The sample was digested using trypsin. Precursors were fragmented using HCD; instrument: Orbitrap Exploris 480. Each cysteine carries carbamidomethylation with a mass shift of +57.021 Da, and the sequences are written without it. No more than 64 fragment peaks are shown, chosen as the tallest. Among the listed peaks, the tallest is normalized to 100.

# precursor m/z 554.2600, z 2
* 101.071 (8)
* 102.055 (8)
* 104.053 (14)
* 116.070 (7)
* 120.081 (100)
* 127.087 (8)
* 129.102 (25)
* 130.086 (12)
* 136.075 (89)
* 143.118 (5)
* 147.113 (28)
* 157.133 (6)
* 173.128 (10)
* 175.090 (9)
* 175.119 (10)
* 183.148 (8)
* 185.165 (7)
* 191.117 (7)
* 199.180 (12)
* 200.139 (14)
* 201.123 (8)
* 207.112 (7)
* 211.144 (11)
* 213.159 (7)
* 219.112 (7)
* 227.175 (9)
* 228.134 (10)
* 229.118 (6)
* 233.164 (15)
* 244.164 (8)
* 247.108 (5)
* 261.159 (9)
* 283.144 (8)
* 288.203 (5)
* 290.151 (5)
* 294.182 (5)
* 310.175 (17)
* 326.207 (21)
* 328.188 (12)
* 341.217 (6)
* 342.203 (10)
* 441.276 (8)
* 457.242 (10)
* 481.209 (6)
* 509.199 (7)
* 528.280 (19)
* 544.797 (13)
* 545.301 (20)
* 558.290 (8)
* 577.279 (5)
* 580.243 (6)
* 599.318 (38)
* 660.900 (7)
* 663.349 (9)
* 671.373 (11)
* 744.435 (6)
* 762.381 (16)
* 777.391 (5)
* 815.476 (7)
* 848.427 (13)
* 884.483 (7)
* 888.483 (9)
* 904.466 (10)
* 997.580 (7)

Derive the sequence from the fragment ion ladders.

The precursor appears at m/z 554.2600 with charge 2+; its neutral mass is 1106.505 Da.

We read the y series from the C-terminus, starting from water plus a proton (19.018):
y1 147.113: +128.095 = K
y2 310.175: +163.062 = Y
y3 457.242: +147.067 = F
y4 528.280: +71.038 = A
y5 599.318: +71.038 = A
y6 762.381: +163.063 = Y
From: last y ion; to: whole peptide (MH+); difference: 345.13 = an unresolved gap

b ions in order from the N-terminus, measured from a proton (1.007):
b(n) 509.199: +508.192 = an unresolved gap
b(n) 580.243: +71.044 = A

Sequence with mass gaps: {345.13}YAAFYK.

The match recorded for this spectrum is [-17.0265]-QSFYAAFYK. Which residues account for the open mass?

345.13 Da is [-17.0265]-QSF, whose residues add up to 345.132.
Whole peptide: calculated 1106.507 Da, measured 1106.505.

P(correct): 0.99
Fragment matches:
- imm. Q, 101.07
- imm. F, 120.08
- y1-H2O, 129.10
- y1-NH3, 130.09
- imm. Y, 136.08
- y1, 147.11
- int. AF-CO, 191.12
- int. AF, 219.11
- int. AAF, 290.15
- y2, 310.18
- y3, 457.24
- a4, 481.21
- b4, 509.20
- y4, 528.28
- b5, 580.24
- y5, 599.32
- y6, 762.38